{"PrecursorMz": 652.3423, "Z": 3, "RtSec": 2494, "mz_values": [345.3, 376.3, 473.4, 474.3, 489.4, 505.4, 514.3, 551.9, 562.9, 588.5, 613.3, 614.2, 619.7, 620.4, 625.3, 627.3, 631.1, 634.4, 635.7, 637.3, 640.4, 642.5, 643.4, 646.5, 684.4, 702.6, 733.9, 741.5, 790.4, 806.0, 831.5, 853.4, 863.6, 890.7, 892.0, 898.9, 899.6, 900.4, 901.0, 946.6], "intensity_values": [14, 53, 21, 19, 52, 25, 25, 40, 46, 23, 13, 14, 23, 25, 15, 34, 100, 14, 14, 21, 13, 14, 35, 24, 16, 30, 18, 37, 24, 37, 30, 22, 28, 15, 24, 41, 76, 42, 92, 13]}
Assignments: b1 at 345.3, y1 at 376.3, y2 at 489.4, b6 2+ at 505.4, y7 2+ at 551.9, b7 2+ at 562.9, y3 at 588.5, b8 2+ at 627.3, b3 at 637.3, prec-H2O 3+ at 646.5, b9 2+ at 684.4, y4 at 702.6, b10 2+ at 733.9, y10 2+ at 741.5, b11 2+ at 790.4, y11 2+ at 806.0, y5 at 831.5, b5 at 853.4, y6 at 946.6
Proposed peptide: (tmt)-DEYSERDENVLK(tmt)
Certainty: 99%
PTMs: a TMT 6/10/11-plex tag on the N-terminus and a TMT 6/10/11-plex tag on K12
Elemental formula: C78[13C]8H137N19[15N]2O30
Error: +0.1 ppm
Protein: Zinc finger protein Aiolos (IKZF3, Q9UKT9)
Position in protein: 62-73
Taxon: Homo sapiens
Precursor neutral mass: 1954.005 Da

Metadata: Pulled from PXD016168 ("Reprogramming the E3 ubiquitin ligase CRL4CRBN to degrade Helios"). The biological material was derived from Homo sapiens. The study develops small-molecule molecular glues that reprogram the CRL4-CRBN E3 ligase to degrade the Treg transcription factor Helios. Global proteomics in Jurkat cells treated with DMSO (triplicate) or 1 µM of compound ALV1 or ALV2 for 4 hours assesses degradation selectivity, with all conditions multiplexed in one TMT 11-plex pool analysed as 24 fractions. Experimental condition: run type: fraction series; strain: Jurkat; material: cells; health: T-cell acute lymphoblastic leukemia cell line; time: 4 hours; tmt channels: vehicle (DMSO) x3, ALV1 1 µM, ALV2 1 µM; fraction: 23. The proteins had been digested by trypsin. Fragmentation: CID; instrument: Orbitrap Fusion Lumos. Low-resolution MS/MS; allow 0.5 m/z on fragment masses.